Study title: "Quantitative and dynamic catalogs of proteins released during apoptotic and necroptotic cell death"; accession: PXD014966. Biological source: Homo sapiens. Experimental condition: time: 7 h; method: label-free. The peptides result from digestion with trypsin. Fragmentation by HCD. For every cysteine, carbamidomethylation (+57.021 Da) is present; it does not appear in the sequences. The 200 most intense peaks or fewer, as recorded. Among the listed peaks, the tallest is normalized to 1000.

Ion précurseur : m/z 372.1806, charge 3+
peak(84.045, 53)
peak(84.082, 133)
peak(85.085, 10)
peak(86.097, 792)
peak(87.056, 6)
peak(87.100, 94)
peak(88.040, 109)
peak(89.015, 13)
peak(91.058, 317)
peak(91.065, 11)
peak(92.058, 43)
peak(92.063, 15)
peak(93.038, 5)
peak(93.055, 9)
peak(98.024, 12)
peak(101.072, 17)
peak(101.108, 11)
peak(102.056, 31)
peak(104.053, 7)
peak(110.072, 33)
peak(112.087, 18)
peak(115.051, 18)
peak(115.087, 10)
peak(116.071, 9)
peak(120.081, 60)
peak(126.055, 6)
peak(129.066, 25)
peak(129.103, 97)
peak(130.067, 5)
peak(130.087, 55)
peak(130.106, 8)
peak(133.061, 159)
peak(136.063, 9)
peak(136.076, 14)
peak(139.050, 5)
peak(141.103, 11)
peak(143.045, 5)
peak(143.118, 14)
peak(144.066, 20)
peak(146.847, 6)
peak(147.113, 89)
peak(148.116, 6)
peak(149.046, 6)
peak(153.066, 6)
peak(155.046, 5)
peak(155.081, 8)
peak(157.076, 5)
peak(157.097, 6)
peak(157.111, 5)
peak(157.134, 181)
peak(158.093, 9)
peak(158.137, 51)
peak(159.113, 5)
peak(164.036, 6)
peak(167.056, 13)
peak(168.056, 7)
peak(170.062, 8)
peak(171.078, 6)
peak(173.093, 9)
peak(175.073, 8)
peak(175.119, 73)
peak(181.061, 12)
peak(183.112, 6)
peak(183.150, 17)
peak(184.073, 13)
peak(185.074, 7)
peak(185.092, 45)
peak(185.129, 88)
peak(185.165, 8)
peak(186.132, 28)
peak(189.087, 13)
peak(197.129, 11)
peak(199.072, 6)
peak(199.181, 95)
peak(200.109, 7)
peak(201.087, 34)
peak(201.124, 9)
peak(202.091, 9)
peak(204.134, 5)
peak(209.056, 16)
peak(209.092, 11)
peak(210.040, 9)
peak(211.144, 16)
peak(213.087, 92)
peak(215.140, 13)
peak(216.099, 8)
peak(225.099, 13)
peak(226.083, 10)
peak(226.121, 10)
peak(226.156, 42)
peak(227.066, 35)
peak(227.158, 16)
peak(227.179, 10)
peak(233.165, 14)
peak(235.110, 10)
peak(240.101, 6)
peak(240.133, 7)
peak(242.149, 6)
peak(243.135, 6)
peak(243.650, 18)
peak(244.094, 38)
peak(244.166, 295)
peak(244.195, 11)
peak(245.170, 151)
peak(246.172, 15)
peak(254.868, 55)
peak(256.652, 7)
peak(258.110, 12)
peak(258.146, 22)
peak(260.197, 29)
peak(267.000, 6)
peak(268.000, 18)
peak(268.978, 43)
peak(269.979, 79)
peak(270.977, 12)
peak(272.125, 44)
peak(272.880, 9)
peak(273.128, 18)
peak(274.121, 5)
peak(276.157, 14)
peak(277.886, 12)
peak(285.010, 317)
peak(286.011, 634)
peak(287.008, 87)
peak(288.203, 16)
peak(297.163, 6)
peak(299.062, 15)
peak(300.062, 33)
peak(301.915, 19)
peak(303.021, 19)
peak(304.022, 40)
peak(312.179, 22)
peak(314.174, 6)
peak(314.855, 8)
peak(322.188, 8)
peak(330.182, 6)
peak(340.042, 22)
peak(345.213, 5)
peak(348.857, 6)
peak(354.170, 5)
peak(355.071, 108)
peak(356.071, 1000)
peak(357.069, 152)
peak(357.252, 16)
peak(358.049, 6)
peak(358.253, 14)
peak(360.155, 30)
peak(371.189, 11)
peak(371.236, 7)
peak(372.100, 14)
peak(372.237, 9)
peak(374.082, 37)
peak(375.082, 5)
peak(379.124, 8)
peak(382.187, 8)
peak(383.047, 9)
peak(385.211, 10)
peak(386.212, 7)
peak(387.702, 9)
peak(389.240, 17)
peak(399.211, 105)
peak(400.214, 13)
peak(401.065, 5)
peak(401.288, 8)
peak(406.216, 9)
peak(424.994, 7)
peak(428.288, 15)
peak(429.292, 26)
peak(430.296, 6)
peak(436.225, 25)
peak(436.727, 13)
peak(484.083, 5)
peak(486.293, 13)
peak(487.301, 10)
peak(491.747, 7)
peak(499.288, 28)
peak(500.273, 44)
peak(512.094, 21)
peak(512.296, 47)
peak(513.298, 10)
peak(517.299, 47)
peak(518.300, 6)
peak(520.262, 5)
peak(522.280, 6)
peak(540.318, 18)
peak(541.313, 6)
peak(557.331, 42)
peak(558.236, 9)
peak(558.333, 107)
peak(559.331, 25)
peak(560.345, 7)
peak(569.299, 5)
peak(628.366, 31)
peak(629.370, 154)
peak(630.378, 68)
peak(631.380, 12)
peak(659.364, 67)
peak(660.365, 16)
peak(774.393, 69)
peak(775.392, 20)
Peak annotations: y_1 (175.12) | y_2 (312.18) | y_3 (399.21) | y_3^2 (200.11) | y_4 (512.30) | y_4^2 (256.65) | y_5 (659.36) | y_6 (774.39) | y_6^2 (387.70) | y_7^2 (436.23) | b_2 (244.09) | y_1-NH3 (158.09) | y_3-NH3 (382.19) | y_8-NH3^2 (491.75) | b_2-H2O (226.08) | b_2-NH3 (227.07) | a_1 (88.04) | a_2 (216.10) | int PDF (360.16) | Q-NH3 immonium (84.05) | L/I immonium (86.10) | Q immonium (101.07) | H immonium (110.07) | R-NH3 immonium (112.09) | F immonium (120.08) | L/I immonium 13C (87.10) | y_3 13C (400.21) | y_7^2 13C (436.73) | y_4 13C (513.30) | y_5 13C (660.37) | y_6 13C (775.39)
Peptide: DQPDFISHR
Confidence: 0.99
Molecular formula: C48H71N15O16; Share of listed intensity explained: 22%; Bond coverage: 7 of 8; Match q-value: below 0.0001; Protein match: DmX-like protein 2 (DMXL2, Q8TDJ6); Location: 1922-1930; Protein's organism: Homo sapiens; Observed mass: 1113.520 Da
Probable co-eluting peptide: LAEALPK, 2+, precursor 371.23. Ions: y_1 (147.11) | b_2 (185.13) | y_2 (244.17) | b_3 (314.17) | y_3 (357.25) | b_4 (385.21) | y_4 (428.29) | y_5 (557.33) | y_6 (628.37)